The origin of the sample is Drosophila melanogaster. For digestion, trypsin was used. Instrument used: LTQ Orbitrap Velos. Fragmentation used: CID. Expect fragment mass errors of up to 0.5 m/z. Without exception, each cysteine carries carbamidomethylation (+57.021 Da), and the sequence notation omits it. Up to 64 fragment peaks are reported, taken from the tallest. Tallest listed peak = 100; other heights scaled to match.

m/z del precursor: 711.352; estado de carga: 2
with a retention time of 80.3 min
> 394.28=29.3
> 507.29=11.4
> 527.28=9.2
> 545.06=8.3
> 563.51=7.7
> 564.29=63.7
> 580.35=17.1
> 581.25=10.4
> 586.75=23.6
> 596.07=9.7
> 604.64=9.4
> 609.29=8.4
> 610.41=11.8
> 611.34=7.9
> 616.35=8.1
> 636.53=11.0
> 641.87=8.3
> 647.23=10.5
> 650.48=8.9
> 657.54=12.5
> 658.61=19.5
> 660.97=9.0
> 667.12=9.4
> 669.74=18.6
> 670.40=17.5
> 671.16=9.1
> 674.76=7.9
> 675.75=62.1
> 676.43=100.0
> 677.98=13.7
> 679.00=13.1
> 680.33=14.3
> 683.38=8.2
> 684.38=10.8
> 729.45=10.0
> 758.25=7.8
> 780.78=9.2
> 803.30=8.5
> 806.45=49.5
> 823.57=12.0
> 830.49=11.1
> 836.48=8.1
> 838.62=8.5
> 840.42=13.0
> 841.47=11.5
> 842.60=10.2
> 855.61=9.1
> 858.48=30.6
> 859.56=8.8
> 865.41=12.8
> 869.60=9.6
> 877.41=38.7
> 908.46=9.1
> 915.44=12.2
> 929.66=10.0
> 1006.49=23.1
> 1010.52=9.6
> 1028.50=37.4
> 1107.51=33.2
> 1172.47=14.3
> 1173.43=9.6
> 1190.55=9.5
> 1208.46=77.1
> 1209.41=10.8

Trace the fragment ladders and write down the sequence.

With m/z 711.352 and charge 2+, the precursor has a neutral mass of 1420.689 Da.

Reading from the C-terminal end, the y series starts at water plus a proton (19.018):
y 394.28: +375.26 = a gap of unknown composition
y 507.29: +113.01 = L/I
y 564.29: +57.00 = G
y 806.45: +242.16 = a gap that may be E + L/I, or K/Q + N (this step gives no order)
y 877.41: +70.96 = A
y 1006.49: +129.08 = E
y 1107.51: +101.02 = T
y 1208.46: +100.95 = T
Final y -> MH+: 213.24 = a gap that may be G + R, or N + V (this step gives no order)

In the b series, reading runs from the N-terminus and begins at a proton (1.007):
b 616.35: +615.34 = a gap of unknown composition
b 729.45: +113.10 = L/I
b 858.48: +129.03 = E
b 915.44: +56.96 = G
b 1028.50: +113.06 = L/I
Final b -> MH+ less water: 375.19 = a gap of unknown composition

So far the sequence reads [213.24]TTEALEGL[375.26], with masses in place of the unread parts. L stands for leucine or isoleucine, which have the same mass.

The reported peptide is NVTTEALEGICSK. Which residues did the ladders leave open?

- NV: calculated 213.111, observed 213.24
- C(cam)SK: calculated 375.158, observed 375.26
The peptide's calculated mass is 1420.687 Da.

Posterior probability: 99%
Assignments: 394.28: y3; 507.29: y4; 527.28: b5-H2O; 564.29: y5; 616.35: b6; 729.45: b7; 806.45: y7; 840.42: b8-H2O; 858.48: b8; 859.56: b8 M+1; 877.41: y8; 915.44: b9; 1006.49: y9; 1010.52: b10-H2O; 1028.50: b10; 1107.51: y10; 1190.55: y11-H2O; 1208.46: y11; 1209.41: y11 M+1